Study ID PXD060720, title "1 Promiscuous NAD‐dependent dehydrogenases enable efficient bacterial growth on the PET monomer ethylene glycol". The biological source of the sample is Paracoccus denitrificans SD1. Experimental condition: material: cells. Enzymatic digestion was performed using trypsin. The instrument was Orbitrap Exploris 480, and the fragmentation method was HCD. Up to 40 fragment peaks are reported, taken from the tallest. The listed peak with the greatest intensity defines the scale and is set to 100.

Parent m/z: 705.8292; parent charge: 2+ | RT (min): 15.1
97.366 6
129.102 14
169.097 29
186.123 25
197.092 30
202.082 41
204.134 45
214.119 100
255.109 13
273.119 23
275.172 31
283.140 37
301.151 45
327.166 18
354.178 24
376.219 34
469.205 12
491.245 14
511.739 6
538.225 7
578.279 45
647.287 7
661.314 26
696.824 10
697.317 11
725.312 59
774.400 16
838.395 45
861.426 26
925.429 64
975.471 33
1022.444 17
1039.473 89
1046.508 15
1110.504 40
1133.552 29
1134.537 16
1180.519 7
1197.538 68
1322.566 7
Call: VNSANSLM(ox)SDTAGK [very strong]
Calculated mass: 1409.6457 Da
Error: -1.3 ppm
Intensity explained: 90%
Cleavages seen: 11 of 13
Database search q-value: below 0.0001
Protein match: fructose-bisphosphate aldolase (Pden_1920, A1B3C0)
Order not shown by the fragments: V1-N2, G13-K14
Interpreted peaks: 204.134 (y2), 275.172 (y3), 376.219 (y4), 491.245 (y5), 578.279 (y6), 725.312 (y7), 838.395 (y8), 925.429 (y9), 1039.473 (y10), 1110.504 (y11), 1197.538 (y12), 214.119 (b2), 301.151 (b3), 129.102 (y1-H2O), 661.314 (y7-CH4SO), 774.400 (y8-CH4SO), 861.426 (y9-CH4SO), 975.471 (y10-CH4SO), 1022.444 (y10-NH3), 1046.508 (y11-CH4SO), 1180.519 (y12-NH3), 647.287 (y13-H2O++), 197.092 (b2-NH3), 283.140 (b3-H2O), 354.178 (b4-H2O), 469.205 (b5-NH3), 186.123 (a2), 696.824 (p-H2O++), 697.317 (p-NH3++), 202.082 (int. NS), 255.109 (int. NSA-H2O), 273.119 (int. NSA)